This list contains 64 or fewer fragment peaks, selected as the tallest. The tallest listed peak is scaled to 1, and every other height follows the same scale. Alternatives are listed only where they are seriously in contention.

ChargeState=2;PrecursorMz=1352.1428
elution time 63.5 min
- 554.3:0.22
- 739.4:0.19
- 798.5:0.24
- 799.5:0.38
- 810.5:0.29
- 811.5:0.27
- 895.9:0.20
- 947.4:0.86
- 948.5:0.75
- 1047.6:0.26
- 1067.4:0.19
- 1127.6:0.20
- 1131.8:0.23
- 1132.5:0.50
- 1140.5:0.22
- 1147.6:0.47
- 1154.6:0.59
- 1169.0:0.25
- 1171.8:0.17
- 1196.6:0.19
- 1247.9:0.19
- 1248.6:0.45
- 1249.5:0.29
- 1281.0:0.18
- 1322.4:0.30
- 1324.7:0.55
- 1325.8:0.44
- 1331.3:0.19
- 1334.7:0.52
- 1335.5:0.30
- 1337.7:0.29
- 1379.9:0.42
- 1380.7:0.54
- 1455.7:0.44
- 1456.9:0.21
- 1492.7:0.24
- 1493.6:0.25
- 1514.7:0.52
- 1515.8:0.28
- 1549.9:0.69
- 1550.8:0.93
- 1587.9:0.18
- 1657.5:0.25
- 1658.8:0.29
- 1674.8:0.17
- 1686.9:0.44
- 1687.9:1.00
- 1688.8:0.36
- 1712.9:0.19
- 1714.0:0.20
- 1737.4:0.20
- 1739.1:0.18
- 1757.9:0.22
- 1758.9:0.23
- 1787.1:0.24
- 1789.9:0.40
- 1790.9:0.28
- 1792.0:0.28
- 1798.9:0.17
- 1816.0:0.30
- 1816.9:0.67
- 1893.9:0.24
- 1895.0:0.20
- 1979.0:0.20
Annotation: 739.4 [y6], 810.5 [y7 +A], 947.4 [y8 +H], 1147.6 [y10 +TV], 1248.6 [y11 +T], 1379.9 [y12 +M], 1492.7 [y13 +I], 1549.9 [y14 +G], 1686.9 [y15 +H], 1816.0 [y16 +E], 1067.4 [y19^2+ +FGI], 1131.8 [y20^2+ +E], 1154.6 [b10], 1324.7 [b12 +GI], 1455.7 [b13 +M], 1893.9 [b17], 1798.9 [y16-17], 554.3 [b5-17], 1249.5 [y11 iso1], 1325.8 [b12 iso1], 1456.9 [b13 iso1], 1493.6 [y13 iso1], 1895.0 [b17 iso1]
Putative peptide: VLNDEFGIEHGIMTTVHAYTGDQR (confident)
Chemical formula: C117H179N33O39S | Theoretical neutral mass: 2702.2759 Da | Precursor mass error: -1.8 ppm | Explained intensity: 38% | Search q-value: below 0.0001 | Protein match: Glyceraldehyde-3-phosphate dehydrogenase (H641_06730, U1EWK7) | Position in protein: 164-187 | Taxon: Cutibacterium granulosum | Measured neutral mass: 2702.271 Da | Order not fixed by the main ion series: V1-D4, F6-I8, T15-V16, Y19-R24

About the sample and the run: This sample is of Cutibacterium granulosum DSM 20700 origin. The proteins had been digested by trypsin. The instrument in this experiment was Orbitrap Fusion Lumos; ions were fragmented by CID. MS2 resolution: low (0.5 m/z tolerance).